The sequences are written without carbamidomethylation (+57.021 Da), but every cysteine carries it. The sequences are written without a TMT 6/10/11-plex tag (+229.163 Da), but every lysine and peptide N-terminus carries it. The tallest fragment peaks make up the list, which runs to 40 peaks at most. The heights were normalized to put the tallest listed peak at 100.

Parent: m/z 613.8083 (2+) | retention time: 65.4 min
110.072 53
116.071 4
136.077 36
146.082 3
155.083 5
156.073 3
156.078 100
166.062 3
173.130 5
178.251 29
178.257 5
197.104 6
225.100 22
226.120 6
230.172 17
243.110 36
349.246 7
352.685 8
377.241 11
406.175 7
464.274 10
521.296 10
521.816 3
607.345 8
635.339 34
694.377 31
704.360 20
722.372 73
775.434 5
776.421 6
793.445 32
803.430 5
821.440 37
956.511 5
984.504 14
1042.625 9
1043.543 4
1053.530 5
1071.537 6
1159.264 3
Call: FSGNSVYSH [99%]
Modifications: only the fixed ones
Calculated mass: 1225.5930 Da
Precursor mass error: +7.3 ppm
Intensity explained: 85%
Backbone bonds with an ion: 8 of 8
Protein match: Putative amidase domain-containing protein (Dhaf_2504, B8FUB8)
Location: 346-354
Taxon: Desulfitobacterium hafniense
Specificity: one end was not made by the enzyme
Stretches of unproven order: none
Identified fragments: 110.072 = imm. H; 136.077 = imm. Y; 156.078 = y1; 225.100 = y2-H2O; 230.172 = whole tag; 243.110 = y2; 349.246 = a1; 377.241 = b1; 406.175 = y3; 464.274 = b2; 521.296 = b3; 607.345 = a4; 635.339 = b4; 694.377 = a5; 704.360 = b5-H2O; 722.372 = b5; 793.445 = a6; 803.430 = b6-H2O; 821.440 = b6; 956.511 = a7; 984.504 = b7; 1043.543 = a8; 1053.530 = b8-H2O; 1071.537 = b8

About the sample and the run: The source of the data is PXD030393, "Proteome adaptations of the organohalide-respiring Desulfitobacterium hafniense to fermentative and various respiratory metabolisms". Sample from Desulfitobacterium hafniense DCB-2. The sample: strain: DCB-2; material: cells; extract: OFF-Gel peptide fraction; fraction: 10. Proteolytic enzyme: trypsin. The peptide ions were fragmented by HCD; the mass spectrometer was Orbitrap Fusion Lumos.